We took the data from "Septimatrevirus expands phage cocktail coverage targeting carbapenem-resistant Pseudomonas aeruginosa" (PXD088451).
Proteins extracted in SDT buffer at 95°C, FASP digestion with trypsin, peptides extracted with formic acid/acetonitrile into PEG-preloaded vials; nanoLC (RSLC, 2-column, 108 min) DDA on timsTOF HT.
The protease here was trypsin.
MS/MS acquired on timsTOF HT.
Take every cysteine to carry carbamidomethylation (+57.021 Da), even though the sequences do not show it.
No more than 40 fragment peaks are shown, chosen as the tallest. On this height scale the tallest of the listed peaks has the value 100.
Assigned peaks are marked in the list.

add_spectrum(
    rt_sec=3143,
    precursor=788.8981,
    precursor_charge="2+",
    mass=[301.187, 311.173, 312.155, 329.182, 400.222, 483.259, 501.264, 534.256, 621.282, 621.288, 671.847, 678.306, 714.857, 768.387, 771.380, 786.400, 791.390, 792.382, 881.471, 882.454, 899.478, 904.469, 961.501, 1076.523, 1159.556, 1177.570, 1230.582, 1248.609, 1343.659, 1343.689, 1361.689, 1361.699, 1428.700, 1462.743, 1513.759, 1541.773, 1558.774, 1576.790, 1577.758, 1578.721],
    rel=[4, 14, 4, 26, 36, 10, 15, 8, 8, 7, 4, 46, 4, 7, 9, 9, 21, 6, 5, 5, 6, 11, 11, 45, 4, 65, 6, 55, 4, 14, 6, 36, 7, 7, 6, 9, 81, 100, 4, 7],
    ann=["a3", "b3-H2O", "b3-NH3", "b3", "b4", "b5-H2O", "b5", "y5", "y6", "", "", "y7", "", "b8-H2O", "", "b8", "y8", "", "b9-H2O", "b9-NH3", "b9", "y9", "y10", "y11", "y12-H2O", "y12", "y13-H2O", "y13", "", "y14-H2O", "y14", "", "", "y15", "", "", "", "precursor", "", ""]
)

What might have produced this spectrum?
1. NTLATN[Deamidated]GLLGSNGDTK	0.99

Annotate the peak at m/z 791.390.
The peak at m/z 791.390 is assigned to y8, which represents the last 8 residues (LGSNGDTK), charge 1+.

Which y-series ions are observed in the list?
y5, y6, y7, y8, y9, y10, y11, y12, y13, y14 and y15.